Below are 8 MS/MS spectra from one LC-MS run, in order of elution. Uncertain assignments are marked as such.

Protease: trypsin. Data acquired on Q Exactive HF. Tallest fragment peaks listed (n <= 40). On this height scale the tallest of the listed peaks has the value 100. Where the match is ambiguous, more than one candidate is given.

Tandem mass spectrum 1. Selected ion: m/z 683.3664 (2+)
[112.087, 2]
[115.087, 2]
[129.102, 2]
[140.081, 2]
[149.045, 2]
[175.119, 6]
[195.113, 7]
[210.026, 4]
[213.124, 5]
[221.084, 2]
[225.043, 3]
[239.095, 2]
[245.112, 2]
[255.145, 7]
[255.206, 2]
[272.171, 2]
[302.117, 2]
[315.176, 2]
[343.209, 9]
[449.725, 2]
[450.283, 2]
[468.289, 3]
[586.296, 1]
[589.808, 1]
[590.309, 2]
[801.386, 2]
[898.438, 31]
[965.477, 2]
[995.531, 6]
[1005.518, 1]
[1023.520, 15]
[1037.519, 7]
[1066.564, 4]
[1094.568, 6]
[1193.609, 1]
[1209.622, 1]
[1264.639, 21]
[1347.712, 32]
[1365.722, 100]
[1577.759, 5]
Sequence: [Acetyl]-LGVRPSQGGEAPR - 85%
Mods: acetylation on the N-terminus
Assignments: 112.09 = imm(R-NH3), 175.12 = y1, 195.11 = b2-H2O, 213.12 = b2, 255.15 = y2-NH3, 272.17 = y2, 343.21 = y3, 449.73 = y9^2, 450.28 = b4-H2O, 468.29 = b4, 586.30 = y6, 801.39 = y8, 898.44 = y9, 995.53 = a10, 1005.52 = b10-H2O, 1023.52 = b10, 1037.52 = y10-NH3, 1066.56 = a11, 1094.57 = b11, 1193.61 = y12-NH3, 1365.72 = prec

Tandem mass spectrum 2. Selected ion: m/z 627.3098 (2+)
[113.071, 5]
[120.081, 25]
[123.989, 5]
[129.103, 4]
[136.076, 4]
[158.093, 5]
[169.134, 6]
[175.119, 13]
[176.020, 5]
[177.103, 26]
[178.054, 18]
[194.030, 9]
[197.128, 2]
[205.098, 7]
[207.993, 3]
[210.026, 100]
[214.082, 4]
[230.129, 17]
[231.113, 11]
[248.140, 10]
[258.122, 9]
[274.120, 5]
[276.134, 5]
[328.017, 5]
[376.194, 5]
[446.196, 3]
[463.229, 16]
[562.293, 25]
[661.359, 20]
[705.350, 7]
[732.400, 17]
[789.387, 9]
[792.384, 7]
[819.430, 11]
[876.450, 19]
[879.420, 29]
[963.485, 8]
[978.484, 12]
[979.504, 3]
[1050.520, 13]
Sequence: QFVSSS[Formyl]TTVNR - 35%; alternatively QFVSSSTT[Formyl]VNR - 25%; alternatively QFVSSST[Formyl]TVNR - 25%
Assignments (best match): 120.08 = imm(F), 158.09 = y1-NH3, 175.12 = y1, 248.14 = a2, 258.12 = b2-H2O, 276.13 = b2, 705.35 = y6, 792.38 = y7, 879.42 = y8, 978.48 = y9

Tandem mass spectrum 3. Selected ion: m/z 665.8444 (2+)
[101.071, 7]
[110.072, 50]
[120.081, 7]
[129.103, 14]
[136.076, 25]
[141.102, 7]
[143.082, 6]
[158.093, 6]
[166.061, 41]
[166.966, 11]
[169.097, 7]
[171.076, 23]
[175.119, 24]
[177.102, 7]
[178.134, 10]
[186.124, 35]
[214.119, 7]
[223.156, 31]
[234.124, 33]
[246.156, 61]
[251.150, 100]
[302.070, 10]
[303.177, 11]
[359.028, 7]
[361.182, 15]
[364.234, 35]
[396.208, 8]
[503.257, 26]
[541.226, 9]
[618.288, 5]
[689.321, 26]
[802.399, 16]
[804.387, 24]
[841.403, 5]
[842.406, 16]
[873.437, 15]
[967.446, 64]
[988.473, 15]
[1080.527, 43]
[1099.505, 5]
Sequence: IHLYTLNDN[Deamidated]AR - 99%
Mods: deamidation on N9
Assignments: 110.07 = imm(H), 136.08 = imm(Y), 158.09 = y1-NH3, 175.12 = y1, 223.16 = a2, 246.16 = y2, 251.15 = b2, 361.18 = y3, 364.23 = b3, 804.39 = y7, 967.45 = y8, 1080.53 = y9

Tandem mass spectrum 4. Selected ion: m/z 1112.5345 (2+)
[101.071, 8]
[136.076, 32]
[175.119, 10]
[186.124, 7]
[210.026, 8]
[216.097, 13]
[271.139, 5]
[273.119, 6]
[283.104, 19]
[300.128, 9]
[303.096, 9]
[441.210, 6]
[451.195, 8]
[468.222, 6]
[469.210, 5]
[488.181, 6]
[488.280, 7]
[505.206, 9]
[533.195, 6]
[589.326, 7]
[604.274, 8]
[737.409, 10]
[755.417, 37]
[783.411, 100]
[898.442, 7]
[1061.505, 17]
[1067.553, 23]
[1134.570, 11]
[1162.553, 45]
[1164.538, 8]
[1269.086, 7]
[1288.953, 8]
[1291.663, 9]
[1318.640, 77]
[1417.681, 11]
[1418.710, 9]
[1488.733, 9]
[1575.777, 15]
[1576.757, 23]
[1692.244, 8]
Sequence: YSQGNVSAVGVTYDGHTALT[Formyl]R - 80%; alternatively YSQGNVSAVGVTYDGHT[Formyl]ALTR - 10%
Assignments (best match): 101.07 = imm(Q), 136.08 = imm(Y), 175.12 = y1, 216.10 = internal SQ, 271.14 = internal GNV, 273.12 = internal SQG, 300.13 = internal QGN, 488.28 = y4, 533.20 = b5-NH3, 589.33 = y5, 783.41 = y7, 898.44 = y8, 1061.51 = y9, 1162.55 = y10, 1318.64 = y12, 1417.68 = y13, 1488.73 = y14, 1575.78 = y15

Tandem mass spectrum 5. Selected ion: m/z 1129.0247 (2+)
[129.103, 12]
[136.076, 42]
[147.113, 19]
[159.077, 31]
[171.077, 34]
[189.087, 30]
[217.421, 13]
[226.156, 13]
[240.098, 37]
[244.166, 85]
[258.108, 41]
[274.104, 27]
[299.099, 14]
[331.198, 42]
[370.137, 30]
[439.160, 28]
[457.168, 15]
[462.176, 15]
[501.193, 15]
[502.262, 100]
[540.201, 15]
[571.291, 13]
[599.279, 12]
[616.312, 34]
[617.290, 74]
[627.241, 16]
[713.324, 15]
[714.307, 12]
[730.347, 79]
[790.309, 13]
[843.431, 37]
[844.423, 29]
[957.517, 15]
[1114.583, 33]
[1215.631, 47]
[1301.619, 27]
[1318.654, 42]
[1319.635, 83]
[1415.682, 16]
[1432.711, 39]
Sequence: TSSADGGSYICTGTLLNNGNSPK - 90%
Assignments: 129.10 = y1-H2O, 136.08 = imm(Y), 147.11 = y1, 159.08 = internal SA, 171.08 = b2-H2O, 189.09 = b2, 226.16 = y2-H2O, 244.17 = y2, 258.11 = b3-H2O, 274.10 = internal SAD, 331.20 = y3, 501.19 = b6-H2O, 502.26 = y5, 599.28 = y6-NH3, 616.31 = y6, 713.32 = y7-NH3, 730.35 = y7, 843.43 = y8, 1114.58 = y11, 1215.63 = y12, 1301.62 = y13-NH3, 1318.65 = y13

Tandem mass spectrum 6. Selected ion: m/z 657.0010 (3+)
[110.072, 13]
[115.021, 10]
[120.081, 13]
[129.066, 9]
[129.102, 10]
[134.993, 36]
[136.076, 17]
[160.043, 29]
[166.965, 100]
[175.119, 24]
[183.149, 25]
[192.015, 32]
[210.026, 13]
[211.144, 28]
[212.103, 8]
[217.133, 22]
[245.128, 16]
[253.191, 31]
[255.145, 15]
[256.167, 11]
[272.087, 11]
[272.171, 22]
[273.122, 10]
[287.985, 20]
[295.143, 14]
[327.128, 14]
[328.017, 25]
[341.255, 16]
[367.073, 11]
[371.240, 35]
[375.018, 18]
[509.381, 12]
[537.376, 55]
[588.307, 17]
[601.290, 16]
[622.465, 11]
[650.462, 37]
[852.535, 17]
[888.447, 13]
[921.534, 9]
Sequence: EESLPLVGQQSTVS[Formyl]DVPR - 35%
Assignments: 175.12 = y1, 255.15 = y2-NH3, 272.17 = y2, 371.24 = y3, 601.29 = y5, 888.45 = y8

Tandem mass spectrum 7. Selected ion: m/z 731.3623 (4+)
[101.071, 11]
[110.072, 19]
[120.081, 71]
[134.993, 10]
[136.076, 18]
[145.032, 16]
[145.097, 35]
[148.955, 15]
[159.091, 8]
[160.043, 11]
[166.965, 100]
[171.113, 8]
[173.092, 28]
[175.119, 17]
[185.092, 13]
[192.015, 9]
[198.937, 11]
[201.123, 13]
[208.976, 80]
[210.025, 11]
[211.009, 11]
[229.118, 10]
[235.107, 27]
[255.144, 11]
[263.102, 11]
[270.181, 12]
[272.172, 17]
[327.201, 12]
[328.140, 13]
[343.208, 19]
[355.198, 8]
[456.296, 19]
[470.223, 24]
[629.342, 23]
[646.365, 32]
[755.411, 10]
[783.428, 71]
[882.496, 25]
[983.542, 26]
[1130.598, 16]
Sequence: TALDSPSGIDFSDITANSFTVHW[Trp->Kynurenin]IAPR - 40%
Assignments: 110.07 = imm(H), 120.08 = imm(F), 145.10 = a2, 159.09 = imm(W), 171.11 = internal GI, 173.09 = b2, 175.12 = y1, 185.09 = internal SP, 201.12 = internal TV, 229.12 = internal LD, 235.11 = internal FS, 255.14 = y2-NH3, 263.10 = internal DF, 272.17 = y2, 328.14 = internal HW[Trp->Kynurenin], 343.21 = y3, 355.20 = internal PSGI, 456.30 = y4, 470.22 = b5-H2O, 629.34 = y5-NH3, 646.37 = y5, 783.43 = y6, 882.50 = y7, 983.54 = y8

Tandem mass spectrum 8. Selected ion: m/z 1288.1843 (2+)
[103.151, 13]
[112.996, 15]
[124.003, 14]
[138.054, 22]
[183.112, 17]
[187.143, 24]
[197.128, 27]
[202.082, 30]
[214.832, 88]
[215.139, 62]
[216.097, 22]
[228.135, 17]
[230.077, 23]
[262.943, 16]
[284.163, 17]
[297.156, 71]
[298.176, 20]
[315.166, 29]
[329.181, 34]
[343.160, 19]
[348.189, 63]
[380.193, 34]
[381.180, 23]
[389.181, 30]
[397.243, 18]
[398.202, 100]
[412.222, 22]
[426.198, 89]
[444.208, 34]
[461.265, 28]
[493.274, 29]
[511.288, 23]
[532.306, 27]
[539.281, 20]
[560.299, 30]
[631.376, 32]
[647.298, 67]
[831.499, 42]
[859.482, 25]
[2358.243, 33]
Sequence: NSIT[Formyl]LTNLNPGTEYVVSIVALNSK - 30%
Assignments: 202.08 = b2, 297.16 = b3-H2O, 315.17 = b3, 329.18 = internal LTN, 348.19 = y3, 426.20 = b4-H2O, 444.21 = b4, 461.27 = y4, 532.31 = y5, 539.28 = b5-H2O, 631.38 = y6, 647.30 = internal PGTEYV, 831.50 = y8